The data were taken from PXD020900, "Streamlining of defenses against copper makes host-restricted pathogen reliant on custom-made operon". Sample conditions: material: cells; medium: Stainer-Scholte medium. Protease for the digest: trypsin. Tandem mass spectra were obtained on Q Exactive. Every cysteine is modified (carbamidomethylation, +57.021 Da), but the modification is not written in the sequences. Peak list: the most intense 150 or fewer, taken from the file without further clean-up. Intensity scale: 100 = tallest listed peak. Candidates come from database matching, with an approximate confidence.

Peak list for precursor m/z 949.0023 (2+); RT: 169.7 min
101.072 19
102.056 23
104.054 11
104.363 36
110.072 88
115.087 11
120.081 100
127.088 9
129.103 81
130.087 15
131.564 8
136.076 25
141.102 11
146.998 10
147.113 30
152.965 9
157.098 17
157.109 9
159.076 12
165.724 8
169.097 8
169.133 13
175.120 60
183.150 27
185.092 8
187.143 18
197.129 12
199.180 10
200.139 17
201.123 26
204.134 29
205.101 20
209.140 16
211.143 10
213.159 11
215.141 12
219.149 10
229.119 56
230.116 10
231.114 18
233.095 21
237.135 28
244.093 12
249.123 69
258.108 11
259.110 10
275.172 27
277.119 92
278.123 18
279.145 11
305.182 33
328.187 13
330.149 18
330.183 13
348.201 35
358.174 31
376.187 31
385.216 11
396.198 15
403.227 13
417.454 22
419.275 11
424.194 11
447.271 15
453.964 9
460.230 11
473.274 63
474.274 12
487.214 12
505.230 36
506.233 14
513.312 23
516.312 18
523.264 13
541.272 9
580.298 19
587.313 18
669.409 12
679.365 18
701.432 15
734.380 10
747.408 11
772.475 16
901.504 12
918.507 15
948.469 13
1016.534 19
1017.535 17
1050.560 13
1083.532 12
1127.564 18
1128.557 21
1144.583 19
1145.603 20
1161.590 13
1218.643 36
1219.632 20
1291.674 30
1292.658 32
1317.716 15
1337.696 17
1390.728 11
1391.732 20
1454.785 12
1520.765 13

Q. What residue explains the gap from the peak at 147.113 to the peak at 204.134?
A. gap=57.021; residue=glycine (G); residue mass=57.021

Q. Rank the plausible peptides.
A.
1. TMPIHVSNVALFNPATGK (99%)

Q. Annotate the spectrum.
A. 120.081 [imm. F] | 110.072 [imm. H] | 129.103 [y1-H2O] | 473.274 [y5] | 1218.643 [y12] | 348.201 [int PIH] | 305.182 [y3] | 1292.658 [b12-H2O] | 147.113 [y1] | 204.134 [y2] | 233.095 [b2] | 1145.603 [b11-H2O] | 205.101 [a2] | 580.298 [b5] | 587.313 [y6] | 330.149 [b3] | 679.365 [b6] | 130.087 [y1-NH3] | 1317.716 [y13] | 447.271 [int PIHV] | 918.507 [y9] | 1050.560 [b10] | 1454.785 [y14] | 474.274 [y5 M+1] | 104.054 [imm. M] | 734.380 [y7]
Probably co-isolated: EFVEVFQDEAGKLQGAK, charge 2, m/z 947.98; its peaks: 275.172 [y3] | 277.119 [b2] | 376.187 [b3] | 505.230 [b4] | 516.312 [y5] | 701.432 [y7] | 1016.534 [y10] | 1291.674 [y12] | 1390.728 [y13]